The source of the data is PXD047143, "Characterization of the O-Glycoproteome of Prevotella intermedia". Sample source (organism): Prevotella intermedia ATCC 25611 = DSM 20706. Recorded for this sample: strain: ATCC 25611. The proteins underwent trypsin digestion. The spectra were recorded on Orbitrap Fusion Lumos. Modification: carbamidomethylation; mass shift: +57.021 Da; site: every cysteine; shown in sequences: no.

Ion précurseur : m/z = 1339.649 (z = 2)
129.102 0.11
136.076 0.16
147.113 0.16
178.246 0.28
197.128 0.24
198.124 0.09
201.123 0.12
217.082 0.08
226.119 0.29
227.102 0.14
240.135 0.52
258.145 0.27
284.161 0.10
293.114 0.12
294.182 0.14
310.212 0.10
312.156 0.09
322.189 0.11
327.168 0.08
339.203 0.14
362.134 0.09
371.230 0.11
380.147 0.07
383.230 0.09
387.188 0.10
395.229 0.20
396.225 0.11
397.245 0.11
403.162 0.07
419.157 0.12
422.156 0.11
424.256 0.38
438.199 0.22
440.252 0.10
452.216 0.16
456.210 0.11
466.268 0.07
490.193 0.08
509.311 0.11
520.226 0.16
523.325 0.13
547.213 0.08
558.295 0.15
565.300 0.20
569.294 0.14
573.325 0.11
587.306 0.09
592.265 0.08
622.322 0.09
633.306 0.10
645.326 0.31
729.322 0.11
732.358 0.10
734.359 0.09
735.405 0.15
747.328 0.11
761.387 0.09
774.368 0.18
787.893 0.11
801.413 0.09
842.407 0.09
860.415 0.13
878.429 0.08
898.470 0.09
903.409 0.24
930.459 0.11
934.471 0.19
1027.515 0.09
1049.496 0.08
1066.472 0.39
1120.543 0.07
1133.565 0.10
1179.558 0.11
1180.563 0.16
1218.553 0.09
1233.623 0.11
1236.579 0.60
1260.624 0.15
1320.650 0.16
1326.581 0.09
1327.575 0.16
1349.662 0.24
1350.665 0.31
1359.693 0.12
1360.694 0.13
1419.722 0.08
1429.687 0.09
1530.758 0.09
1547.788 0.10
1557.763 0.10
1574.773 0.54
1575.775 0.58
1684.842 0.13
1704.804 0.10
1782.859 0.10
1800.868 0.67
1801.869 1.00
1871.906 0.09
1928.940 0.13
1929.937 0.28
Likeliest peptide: no confident match